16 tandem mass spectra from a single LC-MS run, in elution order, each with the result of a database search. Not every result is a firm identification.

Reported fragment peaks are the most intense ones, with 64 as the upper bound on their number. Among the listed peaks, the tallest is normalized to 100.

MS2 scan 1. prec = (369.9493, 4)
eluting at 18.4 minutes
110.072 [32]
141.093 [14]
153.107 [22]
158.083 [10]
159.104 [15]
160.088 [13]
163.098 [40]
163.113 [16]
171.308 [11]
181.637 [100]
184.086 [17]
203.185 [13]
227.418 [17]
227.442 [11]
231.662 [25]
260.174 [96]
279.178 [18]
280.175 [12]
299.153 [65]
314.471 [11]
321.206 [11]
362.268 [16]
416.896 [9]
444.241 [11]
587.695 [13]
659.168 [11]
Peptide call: no peptide assigned

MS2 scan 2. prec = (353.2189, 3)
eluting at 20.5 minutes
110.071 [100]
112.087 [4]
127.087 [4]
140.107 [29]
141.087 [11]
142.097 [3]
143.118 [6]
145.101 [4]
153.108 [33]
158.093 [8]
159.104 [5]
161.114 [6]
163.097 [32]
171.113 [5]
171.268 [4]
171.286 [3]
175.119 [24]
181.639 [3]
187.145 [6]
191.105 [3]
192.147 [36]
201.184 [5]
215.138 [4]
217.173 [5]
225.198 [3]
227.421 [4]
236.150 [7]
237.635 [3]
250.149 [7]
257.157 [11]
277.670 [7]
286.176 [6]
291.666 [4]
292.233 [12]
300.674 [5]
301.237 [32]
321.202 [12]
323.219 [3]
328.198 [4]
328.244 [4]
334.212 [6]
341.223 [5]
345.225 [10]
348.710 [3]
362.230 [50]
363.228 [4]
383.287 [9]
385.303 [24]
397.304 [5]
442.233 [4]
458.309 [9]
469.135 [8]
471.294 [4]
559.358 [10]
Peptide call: (itraq8)-GHTLAVR
Estimated confidence: toss-up
Other contenders: none close
Peak identities:
110.071 imm. H
112.087 imm. R-NH3
143.118 int. AV-CO
158.093 y1-NH3
171.113 int. AV
175.119 y1
187.145 int. TL-CO
215.138 int. TL
250.149 b2^2
257.157 y2-NH3
286.176 int. TLA
291.666 b3-H2O^2
300.674 b3^2
328.198 y3-NH3
345.225 y3
348.710 y6^2
362.230 b1
458.309 y4
471.294 a2
559.358 y5

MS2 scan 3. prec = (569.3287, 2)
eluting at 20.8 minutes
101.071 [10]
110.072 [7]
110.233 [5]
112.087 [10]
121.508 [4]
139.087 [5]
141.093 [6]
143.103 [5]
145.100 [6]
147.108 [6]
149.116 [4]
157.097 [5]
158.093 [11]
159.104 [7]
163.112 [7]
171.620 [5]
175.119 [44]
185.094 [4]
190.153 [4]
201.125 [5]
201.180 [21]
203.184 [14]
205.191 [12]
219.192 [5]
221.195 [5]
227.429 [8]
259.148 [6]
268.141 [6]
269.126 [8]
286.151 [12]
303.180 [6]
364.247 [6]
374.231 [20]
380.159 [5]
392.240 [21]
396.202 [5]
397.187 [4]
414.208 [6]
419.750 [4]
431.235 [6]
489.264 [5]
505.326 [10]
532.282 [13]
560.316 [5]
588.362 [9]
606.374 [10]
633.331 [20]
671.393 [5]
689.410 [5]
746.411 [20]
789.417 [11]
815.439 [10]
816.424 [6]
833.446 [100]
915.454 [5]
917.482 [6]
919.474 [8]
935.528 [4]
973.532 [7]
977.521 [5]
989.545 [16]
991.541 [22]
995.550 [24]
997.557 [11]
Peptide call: (itraq8)-SLTTQQR
Estimated confidence: very likely
Other contenders: none close
Modified residues: an iTRAQ 8-plex tag on the N-terminus
Calculated mass: 1136.6456 Da
Precursor mass error: -2.5 ppm
Species: Capra hircus
Peak identities:
101.071 imm. Q
112.087 imm. R-NH3
158.093 y1-NH3
175.119 y1
286.151 y2-NH3
303.180 y2
364.247 a1
392.240 b1
414.208 y3-NH3
431.235 y3
505.326 b2
532.282 y4
560.316 prec-H2O^2
588.362 b3-H2O
606.374 b3
633.331 y5
689.410 b4-H2O
746.411 y6

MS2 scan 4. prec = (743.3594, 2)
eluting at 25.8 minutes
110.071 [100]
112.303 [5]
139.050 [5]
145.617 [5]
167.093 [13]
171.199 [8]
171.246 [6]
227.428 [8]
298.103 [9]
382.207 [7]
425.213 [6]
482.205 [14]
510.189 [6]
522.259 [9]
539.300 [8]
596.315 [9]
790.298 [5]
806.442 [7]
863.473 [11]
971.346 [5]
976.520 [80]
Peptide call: unknown

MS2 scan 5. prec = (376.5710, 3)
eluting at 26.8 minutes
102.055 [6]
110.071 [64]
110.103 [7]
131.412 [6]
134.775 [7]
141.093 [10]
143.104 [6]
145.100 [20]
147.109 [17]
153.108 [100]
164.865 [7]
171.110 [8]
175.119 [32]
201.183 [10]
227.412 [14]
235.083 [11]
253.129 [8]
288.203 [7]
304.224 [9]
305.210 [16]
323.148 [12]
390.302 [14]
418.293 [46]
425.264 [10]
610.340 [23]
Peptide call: unassigned

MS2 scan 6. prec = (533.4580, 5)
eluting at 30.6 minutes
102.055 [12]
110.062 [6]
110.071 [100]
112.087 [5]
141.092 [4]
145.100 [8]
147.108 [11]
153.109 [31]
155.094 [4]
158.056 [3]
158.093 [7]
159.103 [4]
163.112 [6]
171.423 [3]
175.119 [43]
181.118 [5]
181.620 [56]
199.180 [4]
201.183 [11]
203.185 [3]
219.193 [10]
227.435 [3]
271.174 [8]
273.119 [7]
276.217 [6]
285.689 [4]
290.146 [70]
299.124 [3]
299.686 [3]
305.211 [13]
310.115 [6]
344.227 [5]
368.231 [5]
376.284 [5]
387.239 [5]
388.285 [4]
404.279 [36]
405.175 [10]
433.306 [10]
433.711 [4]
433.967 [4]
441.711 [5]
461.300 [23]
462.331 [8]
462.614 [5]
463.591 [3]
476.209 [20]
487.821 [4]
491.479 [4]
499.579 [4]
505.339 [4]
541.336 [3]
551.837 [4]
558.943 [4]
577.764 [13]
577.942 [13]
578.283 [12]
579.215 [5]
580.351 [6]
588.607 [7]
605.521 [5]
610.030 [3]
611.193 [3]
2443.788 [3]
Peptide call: unassigned

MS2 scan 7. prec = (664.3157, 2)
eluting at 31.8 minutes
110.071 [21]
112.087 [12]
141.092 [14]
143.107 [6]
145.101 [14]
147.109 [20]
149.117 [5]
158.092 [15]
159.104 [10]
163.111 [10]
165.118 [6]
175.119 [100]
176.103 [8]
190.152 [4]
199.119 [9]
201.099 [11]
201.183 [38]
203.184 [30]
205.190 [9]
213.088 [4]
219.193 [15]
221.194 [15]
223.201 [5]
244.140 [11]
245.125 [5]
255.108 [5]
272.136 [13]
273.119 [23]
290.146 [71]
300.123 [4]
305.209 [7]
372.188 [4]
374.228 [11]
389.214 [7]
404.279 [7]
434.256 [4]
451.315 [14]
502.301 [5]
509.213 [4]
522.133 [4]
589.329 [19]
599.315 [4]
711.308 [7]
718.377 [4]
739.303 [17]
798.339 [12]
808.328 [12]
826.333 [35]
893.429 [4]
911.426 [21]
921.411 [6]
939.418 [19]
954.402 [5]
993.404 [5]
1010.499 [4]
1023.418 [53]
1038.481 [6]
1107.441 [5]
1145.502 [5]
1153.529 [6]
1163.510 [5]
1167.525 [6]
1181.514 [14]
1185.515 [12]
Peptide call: no confident match

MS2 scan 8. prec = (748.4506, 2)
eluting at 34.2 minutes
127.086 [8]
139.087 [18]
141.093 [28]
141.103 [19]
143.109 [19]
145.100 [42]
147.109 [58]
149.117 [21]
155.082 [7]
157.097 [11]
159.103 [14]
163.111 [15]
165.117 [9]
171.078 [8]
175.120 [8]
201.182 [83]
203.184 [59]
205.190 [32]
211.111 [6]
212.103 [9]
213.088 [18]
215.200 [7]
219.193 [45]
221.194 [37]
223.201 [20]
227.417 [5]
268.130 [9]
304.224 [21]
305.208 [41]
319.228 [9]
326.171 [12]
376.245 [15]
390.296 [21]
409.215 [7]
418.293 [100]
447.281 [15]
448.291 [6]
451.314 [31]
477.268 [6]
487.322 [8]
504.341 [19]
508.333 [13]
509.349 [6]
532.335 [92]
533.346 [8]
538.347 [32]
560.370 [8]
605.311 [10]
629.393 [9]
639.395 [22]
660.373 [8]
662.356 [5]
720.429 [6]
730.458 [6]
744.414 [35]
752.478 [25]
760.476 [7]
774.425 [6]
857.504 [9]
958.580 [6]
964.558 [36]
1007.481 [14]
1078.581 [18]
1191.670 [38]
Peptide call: (itraq8)-LNPDLTSK(itraq8)
Estimated confidence: very likely
Other contenders: none close
Modified residues: an iTRAQ 8-plex tag on the N-terminus and an iTRAQ 8-plex tag on K8
Calculated mass: 1494.8867 Da
Precursor mass error: -0.0 ppm
Species: Capra hircus
Peak identities:
305.208 intact tag
326.171 int. PDL
390.296 a1
418.293 b1
451.314 y1
504.341 a2
532.335 b2
538.347 y2
629.393 b3
639.395 y3
744.414 b4
752.478 y4
857.504 b5
964.558 y6

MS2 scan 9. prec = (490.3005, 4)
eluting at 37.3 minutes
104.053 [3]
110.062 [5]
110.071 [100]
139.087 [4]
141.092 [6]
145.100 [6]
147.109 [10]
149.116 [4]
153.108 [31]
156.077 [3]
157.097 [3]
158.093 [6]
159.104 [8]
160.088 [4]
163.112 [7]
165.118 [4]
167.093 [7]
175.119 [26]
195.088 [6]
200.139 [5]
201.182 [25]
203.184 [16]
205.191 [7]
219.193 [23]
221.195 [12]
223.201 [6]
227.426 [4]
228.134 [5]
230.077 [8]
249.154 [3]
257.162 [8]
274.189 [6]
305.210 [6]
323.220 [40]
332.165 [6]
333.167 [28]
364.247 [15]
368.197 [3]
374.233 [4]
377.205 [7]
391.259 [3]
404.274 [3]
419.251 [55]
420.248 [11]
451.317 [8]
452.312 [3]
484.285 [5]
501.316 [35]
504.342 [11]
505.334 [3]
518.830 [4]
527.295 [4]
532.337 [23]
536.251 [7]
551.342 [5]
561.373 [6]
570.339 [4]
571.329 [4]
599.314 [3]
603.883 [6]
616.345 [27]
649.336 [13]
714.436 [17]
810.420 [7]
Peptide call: unidentified

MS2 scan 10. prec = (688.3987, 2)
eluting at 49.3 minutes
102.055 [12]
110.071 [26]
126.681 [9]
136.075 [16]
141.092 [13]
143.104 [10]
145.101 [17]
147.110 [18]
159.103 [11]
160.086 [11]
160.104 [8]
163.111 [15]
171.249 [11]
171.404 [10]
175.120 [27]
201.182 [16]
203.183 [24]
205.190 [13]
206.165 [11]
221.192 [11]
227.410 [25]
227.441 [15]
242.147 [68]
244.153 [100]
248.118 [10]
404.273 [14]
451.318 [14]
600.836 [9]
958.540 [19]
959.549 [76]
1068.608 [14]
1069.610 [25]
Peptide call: no peptide assigned

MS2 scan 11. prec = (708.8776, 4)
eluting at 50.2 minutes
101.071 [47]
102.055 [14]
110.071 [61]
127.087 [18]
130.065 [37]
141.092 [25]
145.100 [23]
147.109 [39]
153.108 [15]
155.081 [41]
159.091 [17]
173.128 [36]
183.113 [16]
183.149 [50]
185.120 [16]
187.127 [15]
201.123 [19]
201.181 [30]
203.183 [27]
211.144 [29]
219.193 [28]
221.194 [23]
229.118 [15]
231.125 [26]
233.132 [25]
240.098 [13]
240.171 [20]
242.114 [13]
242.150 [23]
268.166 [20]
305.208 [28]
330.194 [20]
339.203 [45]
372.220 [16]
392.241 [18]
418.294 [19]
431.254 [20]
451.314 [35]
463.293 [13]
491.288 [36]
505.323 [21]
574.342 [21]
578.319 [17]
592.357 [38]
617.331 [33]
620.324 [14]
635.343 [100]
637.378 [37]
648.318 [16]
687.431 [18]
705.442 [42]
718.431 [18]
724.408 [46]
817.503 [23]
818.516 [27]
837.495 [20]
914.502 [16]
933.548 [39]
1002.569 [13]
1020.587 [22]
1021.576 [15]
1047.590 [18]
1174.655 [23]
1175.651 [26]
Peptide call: not identified
Seems to contain ions of: (itraq8)-SISIIDSPGILSGEK(itraq8) (3+), giving b3 592.357, y3 637.378, b4 705.442, y5 837.495, b7 1020.587, b9 1174.655

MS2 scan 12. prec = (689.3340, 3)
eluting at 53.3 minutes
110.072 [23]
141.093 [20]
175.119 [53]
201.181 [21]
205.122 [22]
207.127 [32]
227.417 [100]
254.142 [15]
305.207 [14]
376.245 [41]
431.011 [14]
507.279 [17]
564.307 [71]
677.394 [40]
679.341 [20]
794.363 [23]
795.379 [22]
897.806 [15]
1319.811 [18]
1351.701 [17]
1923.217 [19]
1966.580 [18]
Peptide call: unknown

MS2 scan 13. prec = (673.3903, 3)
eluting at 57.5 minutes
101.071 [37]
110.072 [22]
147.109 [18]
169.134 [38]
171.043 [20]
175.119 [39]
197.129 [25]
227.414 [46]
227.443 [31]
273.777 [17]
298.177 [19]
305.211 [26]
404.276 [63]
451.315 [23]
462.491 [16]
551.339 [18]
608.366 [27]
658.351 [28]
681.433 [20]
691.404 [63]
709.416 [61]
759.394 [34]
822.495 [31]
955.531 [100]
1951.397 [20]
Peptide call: (itraq8)-VFGTLLQPVTPSLADR
Estimated confidence: near certain
Other contenders: none close
Modified residues: an iTRAQ 8-plex tag on the N-terminus
Calculated mass: 2017.1515 Da
Precursor mass error: -1.2 ppm
Peak identities:
101.071 imm. Q
169.134 int. PV-CO
175.119 y1
197.129 int. PV
305.211 intact tag
404.276 b1
551.339 b2
608.366 b3
658.351 y6
691.404 b4-H2O
709.416 b4
759.394 y7
822.495 b5
955.531 y9

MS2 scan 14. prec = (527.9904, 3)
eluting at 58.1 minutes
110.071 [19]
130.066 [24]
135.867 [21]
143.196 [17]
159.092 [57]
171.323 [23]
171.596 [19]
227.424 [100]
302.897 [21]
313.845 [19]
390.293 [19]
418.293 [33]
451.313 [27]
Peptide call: unidentified

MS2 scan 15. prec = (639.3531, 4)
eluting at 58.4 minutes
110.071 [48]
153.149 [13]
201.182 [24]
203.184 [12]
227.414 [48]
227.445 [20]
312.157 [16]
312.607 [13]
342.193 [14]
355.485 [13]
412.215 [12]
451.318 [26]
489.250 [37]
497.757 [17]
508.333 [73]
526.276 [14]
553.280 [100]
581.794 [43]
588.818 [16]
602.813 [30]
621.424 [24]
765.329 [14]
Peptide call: unidentified

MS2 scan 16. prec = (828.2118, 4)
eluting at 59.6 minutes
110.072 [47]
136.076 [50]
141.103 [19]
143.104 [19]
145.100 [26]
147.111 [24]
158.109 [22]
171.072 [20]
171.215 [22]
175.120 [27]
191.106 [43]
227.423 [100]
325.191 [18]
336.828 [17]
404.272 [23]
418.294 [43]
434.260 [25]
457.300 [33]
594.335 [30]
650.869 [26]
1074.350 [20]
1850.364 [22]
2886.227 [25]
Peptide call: no reliable match

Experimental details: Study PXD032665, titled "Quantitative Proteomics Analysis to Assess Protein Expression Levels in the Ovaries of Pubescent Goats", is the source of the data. Organism: Capra hircus. Sample details: strain: Anhui white goat; material: ovary; itraq mix: prepubertal and pubertal ovaries. The protease used was trypsin. Instrument of acquisition: Q Exactive HF.